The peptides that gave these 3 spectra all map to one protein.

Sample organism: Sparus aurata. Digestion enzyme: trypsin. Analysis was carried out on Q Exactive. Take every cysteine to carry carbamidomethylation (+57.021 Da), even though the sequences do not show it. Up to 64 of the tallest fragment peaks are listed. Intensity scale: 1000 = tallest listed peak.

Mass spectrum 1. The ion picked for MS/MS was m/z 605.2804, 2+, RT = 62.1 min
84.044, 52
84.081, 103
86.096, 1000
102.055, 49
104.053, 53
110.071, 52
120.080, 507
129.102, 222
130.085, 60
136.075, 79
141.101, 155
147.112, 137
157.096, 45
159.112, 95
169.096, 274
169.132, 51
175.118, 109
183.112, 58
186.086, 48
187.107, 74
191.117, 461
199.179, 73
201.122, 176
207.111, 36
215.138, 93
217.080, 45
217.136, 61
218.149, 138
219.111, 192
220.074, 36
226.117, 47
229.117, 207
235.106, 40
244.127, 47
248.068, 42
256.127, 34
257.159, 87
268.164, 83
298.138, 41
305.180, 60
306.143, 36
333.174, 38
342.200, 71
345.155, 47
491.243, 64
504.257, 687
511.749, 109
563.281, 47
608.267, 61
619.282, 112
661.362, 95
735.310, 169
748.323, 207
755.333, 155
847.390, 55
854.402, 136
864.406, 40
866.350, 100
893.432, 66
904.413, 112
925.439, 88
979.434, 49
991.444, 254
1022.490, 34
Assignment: AFSGVEDPMTR (secure)
Annotated peaks:
84.044, 52 <E-H2O immonium>
84.081, 103 <n/a>
86.096, 1000 <n/a>
102.055, 49 <E immonium>
104.053, 53 <M immonium>
110.071, 52 <n/a>
120.080, 507 <F immonium>
129.102, 222 <n/a>
130.085, 60 <n/a>
136.075, 79 <n/a>
141.101, 155 <n/a>
147.112, 137 <n/a>
157.096, 45 <n/a>
159.112, 95 <n/a>
169.096, 274 <n/a>
169.132, 51 <n/a>
175.118, 109 <y1>
183.112, 58 <n/a>
186.086, 48 <n/a>
187.107, 74 <n/a>
191.117, 461 <a2>
199.179, 73 <n/a>
201.122, 176 <n/a>
207.111, 36 <n/a>
215.138, 93 <n/a>
217.080, 45 <n/a>
217.136, 61 <n/a>
218.149, 138 <n/a>
219.111, 192 <b2>
220.074, 36 <n/a>
226.117, 47 <internal SGV-H2O>
229.117, 207 <n/a>
235.106, 40 <n/a>
244.127, 47 <internal SGV>
248.068, 42 <n/a>
256.127, 34 <n/a>
257.159, 87 <n/a>
268.164, 83 <n/a>
298.138, 41 <n/a>
305.180, 60 <n/a>
306.143, 36 <b3>
333.174, 38 <n/a>
342.200, 71 <n/a>
345.155, 47 <b4-H2O>
491.243, 64 <n/a>
504.257, 687 <y4>
511.749, 109 <n/a>
563.281, 47 <n/a>
608.267, 61 <n/a>
619.282, 112 <y5>
661.362, 95 <n/a>
735.310, 169 <n/a>
748.323, 207 <y6>
755.333, 155 <n/a>
847.390, 55 <y7>
854.402, 136 <n/a>
864.406, 40 <n/a>
866.350, 100 <n/a>
893.432, 66 <n/a>
904.413, 112 <y8>
925.439, 88 <n/a>
979.434, 49 <n/a>
991.444, 254 <y9>
1022.490, 34 <n/a>

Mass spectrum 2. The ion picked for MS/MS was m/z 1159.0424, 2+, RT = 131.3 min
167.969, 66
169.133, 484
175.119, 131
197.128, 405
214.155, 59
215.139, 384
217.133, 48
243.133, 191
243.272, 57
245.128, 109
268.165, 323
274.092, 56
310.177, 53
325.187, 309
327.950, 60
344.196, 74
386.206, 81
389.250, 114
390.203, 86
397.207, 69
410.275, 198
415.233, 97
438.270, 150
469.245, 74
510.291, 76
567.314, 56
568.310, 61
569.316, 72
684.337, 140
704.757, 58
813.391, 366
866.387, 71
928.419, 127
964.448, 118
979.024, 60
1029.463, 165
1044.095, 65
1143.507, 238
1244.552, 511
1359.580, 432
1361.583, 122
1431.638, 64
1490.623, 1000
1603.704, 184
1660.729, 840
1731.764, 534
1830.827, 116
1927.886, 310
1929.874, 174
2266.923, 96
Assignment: EIFPVAGIMDTNTDTCYTIR (secure)
Annotated peaks:
167.969, 66 <n/a>
169.133, 484 <internal PV-CO>
175.119, 131 <y1>
197.128, 405 <internal PV>
214.155, 59 <n/a>
215.139, 384 <a2>
217.133, 48 <internal FP-CO>
243.133, 191 <b2>
243.272, 57 <n/a>
245.128, 109 <internal FP>
268.165, 323 <internal PVA>
274.092, 56 <n/a>
310.177, 53 <n/a>
325.187, 309 <internal PVAG>
327.950, 60 <n/a>
344.196, 74 <internal FPV>
386.206, 81 <n/a>
389.250, 114 <y3>
390.203, 86 <b3>
397.207, 69 <n/a>
410.275, 198 <n/a>
415.233, 97 <internal FPVA>
438.270, 150 <internal PVAGI>
469.245, 74 <b4-H2O>
510.291, 76 <n/a>
567.314, 56 <n/a>
568.310, 61 <b5-H2O>
569.316, 72 <n/a>
684.337, 140 <n/a>
704.757, 58 <n/a>
813.391, 366 <y6>
866.387, 71 <y15²⁺>
928.419, 127 <y7>
964.448, 118 <y17²⁺>
979.024, 60 <n/a>
1029.463, 165 <y8>
1044.095, 65 <n/a>
1143.507, 238 <y9>
1244.552, 511 <y10>
1359.580, 432 <y11>
1361.583, 122 <n/a>
1431.638, 64 <n/a>
1490.623, 1000 <y12>
1603.704, 184 <y13>
1660.729, 840 <y14>
1731.764, 534 <y15>
1830.827, 116 <y16>
1927.886, 310 <y17>
1929.874, 174 <n/a>
2266.923, 96 <n/a>

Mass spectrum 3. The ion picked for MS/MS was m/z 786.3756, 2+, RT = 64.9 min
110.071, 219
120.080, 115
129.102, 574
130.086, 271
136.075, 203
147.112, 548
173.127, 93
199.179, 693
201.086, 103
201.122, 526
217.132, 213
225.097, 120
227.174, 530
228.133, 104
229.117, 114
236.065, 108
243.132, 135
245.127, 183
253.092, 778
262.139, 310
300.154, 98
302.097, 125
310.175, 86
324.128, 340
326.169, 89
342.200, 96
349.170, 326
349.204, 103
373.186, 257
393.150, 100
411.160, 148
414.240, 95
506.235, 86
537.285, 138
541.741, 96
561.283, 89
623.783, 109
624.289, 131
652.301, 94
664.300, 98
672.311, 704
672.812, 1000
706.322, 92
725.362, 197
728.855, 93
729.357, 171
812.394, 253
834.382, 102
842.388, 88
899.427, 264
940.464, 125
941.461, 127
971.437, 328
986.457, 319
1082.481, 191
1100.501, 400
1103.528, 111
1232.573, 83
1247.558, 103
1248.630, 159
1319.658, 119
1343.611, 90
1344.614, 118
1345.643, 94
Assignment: DLPFQHQDEISDK (probable)
Annotated peaks:
110.071, 219 <H immonium>
120.080, 115 <F immonium>
129.102, 574 <y1-H2O>
130.086, 271 <y1-NH3>
136.075, 203 <n/a>
147.112, 548 <y1>
173.127, 93 <n/a>
199.179, 693 <n/a>
201.086, 103 <n/a>
201.122, 526 <a2>
217.132, 213 <n/a>
225.097, 120 <n/a>
227.174, 530 <n/a>
228.133, 104 <n/a>
229.117, 114 <b2>
236.065, 108 <n/a>
243.132, 135 <n/a>
245.127, 183 <n/a>
253.092, 778 <n/a>
262.139, 310 <y2>
300.154, 98 <n/a>
302.097, 125 <n/a>
310.175, 86 <n/a>
324.128, 340 <n/a>
326.169, 89 <b3>
342.200, 96 <n/a>
349.170, 326 <y3>
349.204, 103 <n/a>
373.186, 257 <internal PFQ>
393.150, 100 <n/a>
411.160, 148 <n/a>
414.240, 95 <n/a>
506.235, 86 <n/a>
537.285, 138 <n/a>
541.741, 96 <y9-NH3²⁺>
561.283, 89 <n/a>
623.783, 109 <y10²⁺>
624.289, 131 <y10²⁺ iso1>
652.301, 94 <n/a>
664.300, 98 <n/a>
672.311, 704 <y11²⁺>
672.812, 1000 <y11²⁺ iso1>
706.322, 92 <y6>
725.362, 197 <n/a>
728.855, 93 <y12²⁺>
729.357, 171 <n/a>
812.394, 253 <n/a>
834.382, 102 <y7>
842.388, 88 <n/a>
899.427, 264 <n/a>
940.464, 125 <n/a>
941.461, 127 <n/a>
971.437, 328 <y8>
986.457, 319 <n/a>
1082.481, 191 <n/a>
1100.501, 400 <n/a>
1103.528, 111 <n/a>
1232.573, 83 <n/a>
1247.558, 103 <n/a>
1248.630, 159 <n/a>
1319.658, 119 <n/a>
1343.611, 90 <y11>
1344.614, 118 <y11 iso1>
1345.643, 94 <n/a>
Probable co-eluting peptide: DHASIQMNIAEVDK, 2+, precursor 785.88. Ions: 253.092 b2 | 324.128 b3 | 411.160 b4 | 561.283 y5 | 652.301 b6

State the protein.
Envoplakin a (evpla, A0A671YGU6).